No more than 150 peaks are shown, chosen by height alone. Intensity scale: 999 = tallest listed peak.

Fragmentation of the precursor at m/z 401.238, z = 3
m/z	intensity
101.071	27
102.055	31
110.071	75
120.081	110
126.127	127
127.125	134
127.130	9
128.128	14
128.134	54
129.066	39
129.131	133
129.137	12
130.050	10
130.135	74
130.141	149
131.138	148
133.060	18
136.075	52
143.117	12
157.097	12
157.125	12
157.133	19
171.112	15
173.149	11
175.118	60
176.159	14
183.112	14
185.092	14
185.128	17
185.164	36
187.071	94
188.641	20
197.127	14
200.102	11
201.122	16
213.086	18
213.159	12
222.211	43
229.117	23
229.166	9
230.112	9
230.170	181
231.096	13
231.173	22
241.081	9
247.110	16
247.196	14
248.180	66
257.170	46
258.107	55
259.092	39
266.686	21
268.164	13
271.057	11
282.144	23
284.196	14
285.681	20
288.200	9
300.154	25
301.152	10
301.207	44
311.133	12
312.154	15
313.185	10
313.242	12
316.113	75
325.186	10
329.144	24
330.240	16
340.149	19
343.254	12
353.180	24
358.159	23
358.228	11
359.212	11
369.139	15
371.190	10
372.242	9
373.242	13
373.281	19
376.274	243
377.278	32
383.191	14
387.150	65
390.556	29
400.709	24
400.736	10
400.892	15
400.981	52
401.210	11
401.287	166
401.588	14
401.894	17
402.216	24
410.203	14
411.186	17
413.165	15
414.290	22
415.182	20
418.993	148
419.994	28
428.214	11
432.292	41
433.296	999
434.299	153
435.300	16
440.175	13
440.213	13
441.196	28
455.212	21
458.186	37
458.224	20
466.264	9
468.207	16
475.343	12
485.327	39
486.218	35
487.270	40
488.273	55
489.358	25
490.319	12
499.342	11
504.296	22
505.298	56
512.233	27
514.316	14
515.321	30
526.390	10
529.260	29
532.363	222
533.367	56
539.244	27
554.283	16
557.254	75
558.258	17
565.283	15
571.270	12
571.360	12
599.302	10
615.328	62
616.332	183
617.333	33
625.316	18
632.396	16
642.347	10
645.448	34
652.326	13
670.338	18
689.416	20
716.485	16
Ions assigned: y1 (376.274); y1(2+) (188.641); y2 (489.358); b3 (316.113); b4 (387.150); b5 (458.186); b6 (571.270); b4-H2O (369.139); b5-H2O (440.175); a1 (102.055); intact tag (230.170); tag reporter (126.127); tag reporter (127.125); tag reporter (127.130); tag reporter (128.128); tag reporter (128.134); tag reporter (129.131); tag reporter (129.137); tag reporter (130.135); tag reporter (130.141); tag reporter (131.138); intact tag M+1 (231.173); y1 M+1 (377.278)
Likeliest peptide: (ac)-SADAAIAAIK(tmt) (90%)
Mods: acetylation on the N-terminus and a TMT 6/10/11-plex tag on K10 | Elemental formula: C50[13C]4H93N12[15N]O17 | Matched intensity: 25% | Bond coverage: 6 of 9 | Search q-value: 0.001 | Source protein: Molybdopterin synthase catalytic subunit (DQK91_15015, A0A6P1ZF45) | Residues: 2-11 | Organism: Oceanidesulfovibrio marinus | Residues the ladder does not order: S1-D3

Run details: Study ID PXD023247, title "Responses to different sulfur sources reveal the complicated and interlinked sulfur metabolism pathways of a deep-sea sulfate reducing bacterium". Source species: Oceanidesulfovibrio marinus. Experimental condition: run type: fraction series; strain: CS1; material: cells. Proteolytic enzyme: trypsin. MS2 spectra: HCD, acquired on Q Exactive Plus.